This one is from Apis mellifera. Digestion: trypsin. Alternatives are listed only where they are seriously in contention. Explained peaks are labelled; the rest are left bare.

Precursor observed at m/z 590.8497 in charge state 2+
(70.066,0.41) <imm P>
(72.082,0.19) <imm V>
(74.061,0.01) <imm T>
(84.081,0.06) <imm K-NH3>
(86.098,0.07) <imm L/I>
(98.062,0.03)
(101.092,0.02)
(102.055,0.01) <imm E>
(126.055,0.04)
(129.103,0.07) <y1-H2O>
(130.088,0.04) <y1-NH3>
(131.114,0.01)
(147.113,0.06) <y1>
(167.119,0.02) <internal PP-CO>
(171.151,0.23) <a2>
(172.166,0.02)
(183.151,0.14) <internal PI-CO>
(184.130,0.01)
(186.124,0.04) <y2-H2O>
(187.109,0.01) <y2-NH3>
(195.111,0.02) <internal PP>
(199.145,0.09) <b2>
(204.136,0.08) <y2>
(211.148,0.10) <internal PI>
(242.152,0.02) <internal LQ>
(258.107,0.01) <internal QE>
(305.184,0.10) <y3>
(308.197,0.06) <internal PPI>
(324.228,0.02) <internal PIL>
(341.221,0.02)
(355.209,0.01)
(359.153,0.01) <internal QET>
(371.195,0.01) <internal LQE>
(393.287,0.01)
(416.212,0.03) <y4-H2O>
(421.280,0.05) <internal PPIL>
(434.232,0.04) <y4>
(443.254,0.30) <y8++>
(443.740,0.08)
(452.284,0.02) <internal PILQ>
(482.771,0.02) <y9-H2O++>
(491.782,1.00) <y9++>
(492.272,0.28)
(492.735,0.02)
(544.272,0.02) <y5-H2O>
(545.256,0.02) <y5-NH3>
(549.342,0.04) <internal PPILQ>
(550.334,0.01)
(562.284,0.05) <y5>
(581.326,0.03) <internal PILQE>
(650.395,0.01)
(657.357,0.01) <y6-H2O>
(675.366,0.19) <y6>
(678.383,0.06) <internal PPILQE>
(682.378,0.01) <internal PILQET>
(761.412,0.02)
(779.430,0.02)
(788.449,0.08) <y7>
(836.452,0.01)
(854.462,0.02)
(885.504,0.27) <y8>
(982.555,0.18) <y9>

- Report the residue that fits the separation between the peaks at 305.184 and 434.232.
  Observed 129.048, residue mass 129.043, matched to glutamate (E).

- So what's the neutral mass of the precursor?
  Taking the proton mass 1.00728 off the m/z and then multiplying by 2 gives 1179.685 Da.

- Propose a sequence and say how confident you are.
    VVPPILQETGK (99%)

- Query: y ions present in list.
  y1, y2, y3, y4, y5, y6, y7, y8 and y9.